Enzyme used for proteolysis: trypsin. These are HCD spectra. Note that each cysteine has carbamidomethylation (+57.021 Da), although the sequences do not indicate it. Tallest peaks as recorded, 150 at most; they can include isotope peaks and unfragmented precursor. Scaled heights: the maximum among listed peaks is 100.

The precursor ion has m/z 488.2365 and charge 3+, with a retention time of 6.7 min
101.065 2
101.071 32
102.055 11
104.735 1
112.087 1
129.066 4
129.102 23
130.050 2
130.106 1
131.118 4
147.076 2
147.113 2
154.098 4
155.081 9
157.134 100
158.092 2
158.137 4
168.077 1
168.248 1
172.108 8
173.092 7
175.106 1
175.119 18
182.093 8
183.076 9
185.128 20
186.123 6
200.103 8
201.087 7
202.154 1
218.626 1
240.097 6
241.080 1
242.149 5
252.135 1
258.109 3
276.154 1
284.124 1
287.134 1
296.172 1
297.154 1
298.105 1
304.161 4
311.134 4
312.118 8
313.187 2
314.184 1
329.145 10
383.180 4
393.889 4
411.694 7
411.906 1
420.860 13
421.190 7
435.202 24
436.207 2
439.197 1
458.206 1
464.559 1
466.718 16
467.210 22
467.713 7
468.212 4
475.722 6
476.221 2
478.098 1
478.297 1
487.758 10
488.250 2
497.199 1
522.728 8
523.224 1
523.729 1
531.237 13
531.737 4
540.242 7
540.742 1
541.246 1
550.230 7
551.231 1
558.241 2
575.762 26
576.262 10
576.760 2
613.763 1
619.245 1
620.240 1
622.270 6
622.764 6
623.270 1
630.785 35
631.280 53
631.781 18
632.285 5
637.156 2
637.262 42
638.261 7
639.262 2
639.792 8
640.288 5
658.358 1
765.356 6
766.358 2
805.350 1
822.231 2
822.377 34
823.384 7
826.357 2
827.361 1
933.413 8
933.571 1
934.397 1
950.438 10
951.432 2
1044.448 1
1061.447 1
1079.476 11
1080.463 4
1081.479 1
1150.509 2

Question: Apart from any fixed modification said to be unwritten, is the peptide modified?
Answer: No modifications to list.

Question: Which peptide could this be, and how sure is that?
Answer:
* ALQAEQGKSDMER, 0.99

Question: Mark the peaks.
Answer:
m/z 157.134: a2
m/z 631.280: y11-17^2+
m/z 637.262: y5
m/z 630.785: y11-18^2+
m/z 822.377: y7
m/z 101.071: imm. Q
m/z 575.762: y10^2+
m/z 435.202: y3
m/z 467.210: y8-17^2+
m/z 185.128: b2
m/z 175.119: y1
m/z 631.781: y11-17^2+ 13C
m/z 466.718: y8-18^2+
m/z 531.237: y9-18^2+
m/z 102.055: imm. E
m/z 1079.476: y9
m/z 576.262: y10^2+ 13C
m/z 329.145: internal QAE
m/z 950.438: y8
m/z 183.076: internal AE-18
m/z 933.413: y8-17
m/z 200.103: internal QA
m/z 172.108: internal QA-28
m/z 639.792: y11^2+
m/z 550.230: y4
m/z 823.384: y7 13C
m/z 201.087: internal AE
m/z 411.694: y7^2+
m/z 173.092: internal AE-28
m/z 467.713: y8-17^2+ 13C
m/z 638.261: y5 13C
m/z 540.242: y9^2+
m/z 186.123: internal GK
m/z 475.722: y8^2+
m/z 765.356: y6
m/z 240.097: internal EQ-18
m/z 632.285: y11-17^2+ 13C2
m/z 640.288: y11^2+ 13C
m/z 242.149: internal LQ
m/z 531.737: y9-18^2+ 13C
m/z 158.137: a2 13C
m/z 311.134: internal QAE-18
m/z 304.161: y2
m/z 468.212: y8-17^2+ 13C2
m/z 383.180: y6^2+
m/z 258.109: internal EQ
m/z 1150.509: y10
m/z 476.221: y8^2+ 13C
m/z 313.187: b3
m/z 158.092: y1-17
m/z 766.358: y6 13C
m/z 576.760: y10^2+ 13C2
m/z 436.207: y3 13C
m/z 639.262: y5 13C2
m/z 551.231: y4 13C
m/z 540.742: y9^2+ 13C
m/z 619.245: y5-18
m/z 805.350: y7-17
m/z 314.184: internal QGK
m/z 287.134: y2-17
m/z 541.246: y9^2+ 13C2
m/z 620.240: y5-17
m/z 112.087: imm. R-17
m/z 464.559: y12^3+